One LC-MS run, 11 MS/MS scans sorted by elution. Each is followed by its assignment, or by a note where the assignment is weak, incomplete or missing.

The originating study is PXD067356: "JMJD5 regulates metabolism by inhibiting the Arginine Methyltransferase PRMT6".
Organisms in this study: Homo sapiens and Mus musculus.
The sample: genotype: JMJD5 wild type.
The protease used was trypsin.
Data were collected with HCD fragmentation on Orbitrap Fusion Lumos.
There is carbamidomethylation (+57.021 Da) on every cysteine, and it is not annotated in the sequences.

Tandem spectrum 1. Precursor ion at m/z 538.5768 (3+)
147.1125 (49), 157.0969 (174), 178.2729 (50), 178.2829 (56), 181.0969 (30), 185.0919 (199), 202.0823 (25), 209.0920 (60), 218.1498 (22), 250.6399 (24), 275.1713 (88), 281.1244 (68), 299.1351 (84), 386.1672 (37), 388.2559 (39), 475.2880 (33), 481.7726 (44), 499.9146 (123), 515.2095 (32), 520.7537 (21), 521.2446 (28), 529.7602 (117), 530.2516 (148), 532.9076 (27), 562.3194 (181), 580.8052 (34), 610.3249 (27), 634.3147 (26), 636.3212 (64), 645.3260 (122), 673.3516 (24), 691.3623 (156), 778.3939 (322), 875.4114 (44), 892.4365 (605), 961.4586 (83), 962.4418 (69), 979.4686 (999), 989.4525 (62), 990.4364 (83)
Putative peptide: none found

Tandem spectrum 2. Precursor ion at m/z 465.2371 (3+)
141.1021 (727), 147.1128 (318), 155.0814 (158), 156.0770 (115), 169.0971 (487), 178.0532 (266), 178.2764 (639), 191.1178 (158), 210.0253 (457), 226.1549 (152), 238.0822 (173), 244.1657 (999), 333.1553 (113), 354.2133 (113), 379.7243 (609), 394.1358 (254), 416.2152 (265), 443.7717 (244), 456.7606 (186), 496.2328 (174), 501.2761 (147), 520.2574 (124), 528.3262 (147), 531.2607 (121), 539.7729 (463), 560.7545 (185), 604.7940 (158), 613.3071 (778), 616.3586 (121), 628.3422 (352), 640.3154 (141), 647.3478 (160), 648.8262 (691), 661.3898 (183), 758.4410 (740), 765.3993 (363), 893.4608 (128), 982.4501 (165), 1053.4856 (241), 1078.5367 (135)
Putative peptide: unassigned

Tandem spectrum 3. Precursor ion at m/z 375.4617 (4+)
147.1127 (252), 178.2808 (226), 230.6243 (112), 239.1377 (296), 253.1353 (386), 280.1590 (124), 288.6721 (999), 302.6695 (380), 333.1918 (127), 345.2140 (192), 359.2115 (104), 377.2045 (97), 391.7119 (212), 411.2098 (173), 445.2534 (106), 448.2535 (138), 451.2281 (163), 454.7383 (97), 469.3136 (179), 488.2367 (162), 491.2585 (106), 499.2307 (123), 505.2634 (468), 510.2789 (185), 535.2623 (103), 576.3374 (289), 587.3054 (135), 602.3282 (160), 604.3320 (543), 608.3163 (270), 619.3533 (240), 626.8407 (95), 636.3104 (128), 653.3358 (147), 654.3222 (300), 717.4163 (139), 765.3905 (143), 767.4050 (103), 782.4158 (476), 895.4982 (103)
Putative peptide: none found

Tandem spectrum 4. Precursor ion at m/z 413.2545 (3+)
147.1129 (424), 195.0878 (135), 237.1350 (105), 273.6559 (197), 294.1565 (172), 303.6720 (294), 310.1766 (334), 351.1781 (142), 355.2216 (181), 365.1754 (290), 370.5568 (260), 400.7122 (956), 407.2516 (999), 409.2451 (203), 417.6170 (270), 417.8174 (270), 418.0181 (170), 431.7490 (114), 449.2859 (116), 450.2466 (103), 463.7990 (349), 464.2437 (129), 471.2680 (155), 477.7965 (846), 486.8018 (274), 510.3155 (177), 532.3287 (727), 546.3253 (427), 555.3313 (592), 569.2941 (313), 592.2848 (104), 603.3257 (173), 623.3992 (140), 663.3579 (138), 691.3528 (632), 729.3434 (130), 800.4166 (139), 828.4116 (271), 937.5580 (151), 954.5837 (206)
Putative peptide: RRTIILGSGHK [fairly high]
Species: Homo sapiens
What each peak is: 407.2516 [p-H2O+++] | 477.7965 [b9++] | 546.3253 [b10++] | 147.1129 [y1] | 954.5837 [b9] | 510.3155 [b4-NH3] | 937.5580 [b9-NH3] | 623.3992 [b5-NH3] | 449.2859 [b8++]
Likely co-fragmented peptide: VGRGTYGHVYK/3 at m/z 412.89, with 310.1766 [y2] | 409.2451 [y3] | 471.2680 [b5] | 603.3257 [y5] | 691.3528 [b7] | 828.4116 [b8]

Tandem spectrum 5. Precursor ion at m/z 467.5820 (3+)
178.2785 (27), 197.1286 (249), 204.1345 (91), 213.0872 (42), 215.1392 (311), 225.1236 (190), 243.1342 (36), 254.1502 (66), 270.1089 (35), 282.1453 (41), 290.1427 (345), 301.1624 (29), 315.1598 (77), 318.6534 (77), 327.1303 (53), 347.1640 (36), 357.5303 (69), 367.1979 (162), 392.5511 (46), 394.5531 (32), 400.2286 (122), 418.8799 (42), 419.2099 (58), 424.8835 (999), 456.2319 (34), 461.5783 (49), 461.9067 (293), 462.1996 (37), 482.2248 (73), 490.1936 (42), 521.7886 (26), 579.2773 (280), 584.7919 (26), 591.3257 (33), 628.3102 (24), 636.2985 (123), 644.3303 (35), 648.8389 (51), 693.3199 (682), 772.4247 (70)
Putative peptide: SDRNRPWWRK [low]
What each peak is: 461.9067 [p-NH3+++] | 400.2286 [y8+++] | 315.1598 [b5++] | 772.4247 [y5] | 648.8389 [y9-NH3++] | 461.5783 [p-H2O+++] | 591.3257 [y8-NH3++] | 521.7886 [y7++]
Likely co-fragmented peptide: ELGGPDYGK/2 at m/z 468.23, with 204.1345 [y2] | 243.1342 [b2] | 367.1979 [y3] | 482.2248 [y4] | 579.2773 [y5] | 636.2985 [y6] | 693.3199 [y7]

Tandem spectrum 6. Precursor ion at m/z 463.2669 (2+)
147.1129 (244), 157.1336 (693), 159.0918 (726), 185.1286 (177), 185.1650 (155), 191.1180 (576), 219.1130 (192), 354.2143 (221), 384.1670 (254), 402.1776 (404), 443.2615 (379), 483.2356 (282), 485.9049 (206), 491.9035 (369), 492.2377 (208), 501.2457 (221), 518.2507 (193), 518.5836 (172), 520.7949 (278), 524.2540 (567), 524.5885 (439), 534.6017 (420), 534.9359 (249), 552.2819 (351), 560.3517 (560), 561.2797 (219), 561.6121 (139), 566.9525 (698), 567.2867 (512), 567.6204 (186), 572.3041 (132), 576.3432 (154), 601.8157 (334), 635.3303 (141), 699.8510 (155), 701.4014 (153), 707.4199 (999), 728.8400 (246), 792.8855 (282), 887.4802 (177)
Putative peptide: AFFSGRLK [low]
What each peak is: 707.4199 [y6] | 191.1180 [a2] | 560.3517 [y5] | 147.1129 [y1] | 354.2143 [y6++] | 219.1130 [b2]

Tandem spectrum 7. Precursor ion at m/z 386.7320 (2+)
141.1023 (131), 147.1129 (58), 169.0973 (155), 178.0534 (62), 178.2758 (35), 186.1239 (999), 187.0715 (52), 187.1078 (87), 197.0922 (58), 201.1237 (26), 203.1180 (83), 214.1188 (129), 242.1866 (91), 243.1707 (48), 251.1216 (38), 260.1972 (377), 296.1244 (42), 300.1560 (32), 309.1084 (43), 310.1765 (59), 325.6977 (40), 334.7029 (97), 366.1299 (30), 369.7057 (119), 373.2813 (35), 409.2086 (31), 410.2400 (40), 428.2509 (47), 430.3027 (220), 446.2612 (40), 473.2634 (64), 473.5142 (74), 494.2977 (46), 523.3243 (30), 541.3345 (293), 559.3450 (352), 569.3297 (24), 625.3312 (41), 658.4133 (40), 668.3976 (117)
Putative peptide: NVEGLKL [fairly high]
Species: Homo sapiens
What each peak is: 186.1239 [a2] | 260.1972 [y2] | 559.3450 [y5] | 541.3345 [y5-H2O] | 430.3027 [y4] | 214.1188 [b2] | 242.1866 [y2-H2O] | 197.0922 [b2-NH3] | 187.0715 [int(EG)] | 243.1707 [y2-NH3] | 428.2509 [int(EGLK)] | 658.4133 [y6] | 373.2813 [y3] | 300.1560 [int(EGL)]

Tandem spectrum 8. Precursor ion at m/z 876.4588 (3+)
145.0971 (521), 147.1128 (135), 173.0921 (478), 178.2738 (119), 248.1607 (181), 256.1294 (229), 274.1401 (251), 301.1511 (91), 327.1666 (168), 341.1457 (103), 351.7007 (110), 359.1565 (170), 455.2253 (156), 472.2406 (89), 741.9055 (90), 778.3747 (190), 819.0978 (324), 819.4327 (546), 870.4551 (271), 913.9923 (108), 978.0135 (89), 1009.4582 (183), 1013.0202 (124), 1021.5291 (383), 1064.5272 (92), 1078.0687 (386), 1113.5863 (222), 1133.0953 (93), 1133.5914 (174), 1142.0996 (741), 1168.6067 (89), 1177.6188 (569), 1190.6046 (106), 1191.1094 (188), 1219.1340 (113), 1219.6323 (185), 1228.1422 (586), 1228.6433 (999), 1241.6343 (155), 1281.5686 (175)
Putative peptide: TATAGAISELTESRLRSGTGAFTTTK [fairly high]
Species: Homo sapiens
What each peak is: 1228.6433 [y24++ 13C] | 1142.0996 [y22++] | 1228.1422 [y24++] | 1177.6188 [y23++] | 819.4327 [y24+++ 13C] | 145.0971 [a2] | 173.0921 [b2] | 1078.0687 [y20++] | 1021.5291 [y19++] | 819.0978 [y24+++] | 870.4551 [p-H2O+++] | 274.1401 [b3] | 256.1294 [b3-H2O] | 1113.5863 [y21++] | 1191.1094 [b24++ 13C] | 1219.6323 [y24-NH3++] | 248.1607 [y2] | 1133.5914 [y22-NH3++] | 327.1666 [b4-H2O] | 455.2253 [b6-H2O] | 147.1128 [y1] | 1013.0202 [y19-NH3++] | 1219.1340 [y24-H2O++] | 1190.6046 [b24++] | 1133.0953 [y22-H2O++] | 301.1511 [int(ATAG)] | 741.9055 [y14++] | 978.0135 [y18++] | 1168.6067 [y23-H2O++]

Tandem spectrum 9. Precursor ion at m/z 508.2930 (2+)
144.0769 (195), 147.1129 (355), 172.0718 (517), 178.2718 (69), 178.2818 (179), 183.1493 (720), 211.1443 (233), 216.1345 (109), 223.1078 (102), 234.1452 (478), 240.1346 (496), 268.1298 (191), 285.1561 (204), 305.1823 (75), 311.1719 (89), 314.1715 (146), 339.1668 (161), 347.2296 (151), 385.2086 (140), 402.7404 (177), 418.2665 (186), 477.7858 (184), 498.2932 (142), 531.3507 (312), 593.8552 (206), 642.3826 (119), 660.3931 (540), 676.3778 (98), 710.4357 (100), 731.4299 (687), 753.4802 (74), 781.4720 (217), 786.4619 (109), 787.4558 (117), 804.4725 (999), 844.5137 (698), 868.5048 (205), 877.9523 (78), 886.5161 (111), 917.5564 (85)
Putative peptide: not identified

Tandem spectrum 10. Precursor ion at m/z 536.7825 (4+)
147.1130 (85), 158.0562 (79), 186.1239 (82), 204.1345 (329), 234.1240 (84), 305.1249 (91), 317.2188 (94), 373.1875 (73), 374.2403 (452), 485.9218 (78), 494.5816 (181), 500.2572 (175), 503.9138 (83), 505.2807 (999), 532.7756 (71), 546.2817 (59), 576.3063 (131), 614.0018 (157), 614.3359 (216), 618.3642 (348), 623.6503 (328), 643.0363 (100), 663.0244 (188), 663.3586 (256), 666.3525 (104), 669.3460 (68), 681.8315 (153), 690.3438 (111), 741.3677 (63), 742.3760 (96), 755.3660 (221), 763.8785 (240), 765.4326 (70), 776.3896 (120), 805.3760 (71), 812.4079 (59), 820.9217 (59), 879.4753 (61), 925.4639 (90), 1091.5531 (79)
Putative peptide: no reliable match

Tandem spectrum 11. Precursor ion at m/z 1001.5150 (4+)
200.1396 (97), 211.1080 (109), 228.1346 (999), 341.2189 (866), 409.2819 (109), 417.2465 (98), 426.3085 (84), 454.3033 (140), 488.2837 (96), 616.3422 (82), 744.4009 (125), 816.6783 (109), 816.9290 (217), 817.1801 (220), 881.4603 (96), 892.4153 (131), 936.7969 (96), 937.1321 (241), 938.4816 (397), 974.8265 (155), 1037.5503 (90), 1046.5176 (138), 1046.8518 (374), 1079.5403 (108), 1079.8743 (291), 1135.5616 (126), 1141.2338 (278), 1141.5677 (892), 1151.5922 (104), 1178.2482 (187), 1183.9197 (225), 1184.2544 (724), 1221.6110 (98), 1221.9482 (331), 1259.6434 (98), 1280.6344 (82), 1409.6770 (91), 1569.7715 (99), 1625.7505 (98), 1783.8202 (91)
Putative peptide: LNLLQGQVSELPLRSLEETVSASEEENVGHQQAGNVK [high]
Species: Homo sapiens
What each peak is: 228.1346 [b2] | 1141.5677 [y32+++ 13C] | 341.2189 [b3] | 1184.2544 [y33+++ 13C] | 938.4816 [y9] | 1046.8518 [y29+++ 13C] | 1221.9482 [y34+++ 13C] | 1079.8743 [y30+++ 13C] | 1141.2338 [y32+++] | 937.1321 [y26+++ 13C] | 1183.9197 [y33+++] | 454.3033 [b4] | 1046.5176 [y29+++] | 892.4153 [y17++] | 744.4009 [y7] | 211.1080 [b2-NH3] | 1079.5403 [y30+++] | 1151.5922 [y11] | 1221.6110 [y34+++] | 1625.7505 [y15] | 417.2465 [y4] | 200.1396 [a2] | 881.4603 [y8] | 936.7969 [y26+++] | 488.2837 [y5] | 1409.6770 [y13] | 1783.8202 [y17] | 1037.5503 [y10] | 426.3085 [a4] | 616.3422 [y6] | 1280.6344 [y12]